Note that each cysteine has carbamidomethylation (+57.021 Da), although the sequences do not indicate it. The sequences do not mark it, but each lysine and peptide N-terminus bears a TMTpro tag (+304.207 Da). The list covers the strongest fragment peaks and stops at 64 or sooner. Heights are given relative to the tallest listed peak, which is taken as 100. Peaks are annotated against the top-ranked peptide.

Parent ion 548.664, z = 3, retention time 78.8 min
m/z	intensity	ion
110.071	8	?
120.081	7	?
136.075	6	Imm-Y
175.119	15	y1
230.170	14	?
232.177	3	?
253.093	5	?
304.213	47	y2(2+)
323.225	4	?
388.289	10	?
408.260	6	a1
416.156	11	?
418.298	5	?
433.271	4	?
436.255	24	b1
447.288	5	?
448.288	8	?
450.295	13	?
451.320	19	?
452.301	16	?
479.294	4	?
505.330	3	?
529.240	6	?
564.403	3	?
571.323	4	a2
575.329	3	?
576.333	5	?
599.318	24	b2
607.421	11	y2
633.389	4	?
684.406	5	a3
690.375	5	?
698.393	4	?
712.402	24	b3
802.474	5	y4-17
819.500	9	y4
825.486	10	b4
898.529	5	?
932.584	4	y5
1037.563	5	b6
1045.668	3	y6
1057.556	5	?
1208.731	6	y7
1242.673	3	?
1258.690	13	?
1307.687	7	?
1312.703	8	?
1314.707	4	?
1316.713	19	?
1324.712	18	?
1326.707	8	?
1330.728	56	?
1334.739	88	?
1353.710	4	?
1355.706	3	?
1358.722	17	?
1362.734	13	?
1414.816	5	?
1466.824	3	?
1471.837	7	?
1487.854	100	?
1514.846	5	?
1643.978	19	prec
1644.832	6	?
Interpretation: MYLLPDKR, probability 0.99
Theoretical neutral mass: 1642.9726 Da; Explained intensity: 28%; Cleavages seen: 6 of 7; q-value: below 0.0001; Order taken from the database: P5-D6

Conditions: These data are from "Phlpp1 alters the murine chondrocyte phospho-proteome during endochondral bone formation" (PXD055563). Source species: Mus musculus. Experimental condition: material: chondrocytes; extract: total protein (unenriched); fraction: 09. Proteins were proteolysed with trypsin. Mass spectrometer: Orbitrap Fusion Lumos.